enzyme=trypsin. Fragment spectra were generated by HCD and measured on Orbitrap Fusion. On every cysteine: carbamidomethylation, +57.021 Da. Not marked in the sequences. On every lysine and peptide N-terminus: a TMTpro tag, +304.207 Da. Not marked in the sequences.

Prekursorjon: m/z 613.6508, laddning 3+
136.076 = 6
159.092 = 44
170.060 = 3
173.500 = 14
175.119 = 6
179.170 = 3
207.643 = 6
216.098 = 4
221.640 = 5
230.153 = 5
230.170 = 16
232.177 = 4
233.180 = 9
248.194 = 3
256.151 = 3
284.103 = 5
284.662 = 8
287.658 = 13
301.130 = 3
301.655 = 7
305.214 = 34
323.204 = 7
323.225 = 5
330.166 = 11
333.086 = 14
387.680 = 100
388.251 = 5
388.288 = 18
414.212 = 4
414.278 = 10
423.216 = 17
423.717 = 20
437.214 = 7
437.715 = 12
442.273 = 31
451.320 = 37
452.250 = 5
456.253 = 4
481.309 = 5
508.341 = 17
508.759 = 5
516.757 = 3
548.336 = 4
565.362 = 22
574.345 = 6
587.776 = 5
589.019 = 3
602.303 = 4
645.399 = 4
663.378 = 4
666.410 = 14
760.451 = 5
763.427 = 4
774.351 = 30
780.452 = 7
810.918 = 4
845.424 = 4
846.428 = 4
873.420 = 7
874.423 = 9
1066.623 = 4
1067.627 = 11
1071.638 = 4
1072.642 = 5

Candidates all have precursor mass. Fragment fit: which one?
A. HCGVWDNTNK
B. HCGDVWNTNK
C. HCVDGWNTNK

Answer: B
The matched b and y ions number 9 for A, 13 for B and 10 for C.

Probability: 0.99
Assignments: y1 = 451.320 | y2 = 565.362 | y3 = 666.410 | y4 = 780.452 | b1 = 442.273 | b1^2+ = 221.640 | b2 = 602.303 | b2^2+ = 301.655 | b3^2+ = 330.166 | b4 = 774.351 | b4^2+ = 387.680 | b5 = 873.420 | b5^2+ = 437.214 | y2-NH3 = 548.336 | y4-NH3 = 763.427 | a1 = 414.278 | a5 = 845.424 | NT internal = 216.098 | WN internal = 301.130 | CGD internal = 333.086 | imm. W = 159.092 | intact tag = 305.214 | a5 M+1 = 846.428